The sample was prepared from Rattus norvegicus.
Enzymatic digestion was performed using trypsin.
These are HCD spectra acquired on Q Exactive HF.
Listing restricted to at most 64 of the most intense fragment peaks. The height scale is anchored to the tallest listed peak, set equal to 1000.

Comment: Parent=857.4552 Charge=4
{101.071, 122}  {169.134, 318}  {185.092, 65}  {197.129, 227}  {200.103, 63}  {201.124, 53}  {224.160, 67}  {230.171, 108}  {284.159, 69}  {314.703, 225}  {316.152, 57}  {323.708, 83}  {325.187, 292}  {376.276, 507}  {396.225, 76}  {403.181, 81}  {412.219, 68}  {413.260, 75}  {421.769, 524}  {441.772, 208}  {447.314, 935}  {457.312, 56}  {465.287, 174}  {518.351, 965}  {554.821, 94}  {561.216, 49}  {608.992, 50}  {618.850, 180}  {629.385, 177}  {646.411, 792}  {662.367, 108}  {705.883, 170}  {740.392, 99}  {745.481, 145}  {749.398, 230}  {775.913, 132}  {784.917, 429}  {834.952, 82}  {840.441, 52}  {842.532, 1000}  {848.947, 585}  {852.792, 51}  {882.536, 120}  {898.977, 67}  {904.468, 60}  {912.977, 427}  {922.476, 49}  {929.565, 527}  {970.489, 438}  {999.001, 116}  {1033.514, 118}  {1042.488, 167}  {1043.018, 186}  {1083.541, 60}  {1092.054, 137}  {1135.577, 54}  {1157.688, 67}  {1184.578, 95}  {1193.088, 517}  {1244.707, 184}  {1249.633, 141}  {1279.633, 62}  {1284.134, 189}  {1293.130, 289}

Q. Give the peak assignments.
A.
- immonium Q, 101.071
- internal-PV-CO, 169.134
- internal-PS, 185.092
- internal-PV, 197.129
- internal-AQ, 200.103
- internal-IS, 201.124
- y2^2+, 224.160
- tag ion, 230.171
- internal-SPV, 284.159
- internal-SDI, 316.152
- y4^2+, 323.708
- internal-PVQ, 325.187
- y1, 376.276
- internal-PVQA, 396.225
- internal-SDIS, 403.181
- internal-SPVQ, 412.219
- y6-NH3^2+, 413.260
- y6^2+, 421.769
- b6^2+, 441.772
- y2, 447.314
- b2, 457.312
- y7^2+, 465.287
- y3, 518.351
- b8^2+, 554.821
- b9^2+, 618.850
- y4-NH3, 629.385
- y4, 646.411
- b10^2+, 662.367
- b11^2+, 705.883
- b12-H2O^2+, 740.392
- y5, 745.481
- b12^2+, 749.398
- b13-H2O^2+, 775.913
- b13^2+, 784.917
- b14-NH3^2+, 840.441
- y6, 842.532
- b14^2+, 848.947
- b6, 882.536
- b15-NH3^2+, 904.468
- b15^2+, 912.977
- y7, 929.565
- b16^2+, 970.489
- b17^2+, 999.001
- b18-H2O^2+, 1033.514
- b19-NH3^2+, 1083.541
- b19^2+, 1092.054
- b20^2+, 1135.577
- b21-NH3^2+, 1184.578
- b21^2+, 1193.088
- y10, 1244.707
- b22^2+, 1249.633
- b23-H2O^2+, 1284.134
- b23^2+, 1293.130

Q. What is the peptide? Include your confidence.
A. [TMT6plex]-ARPSQLPEQSSSAQQN[Deamidated]GSVSDISPVQAAK[TMT6plex] (confidence 99%)

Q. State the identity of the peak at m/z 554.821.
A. m/z 554.821 is identified as b8^2+, representing the first 8 residues (ARPSQLPE), charge 2+.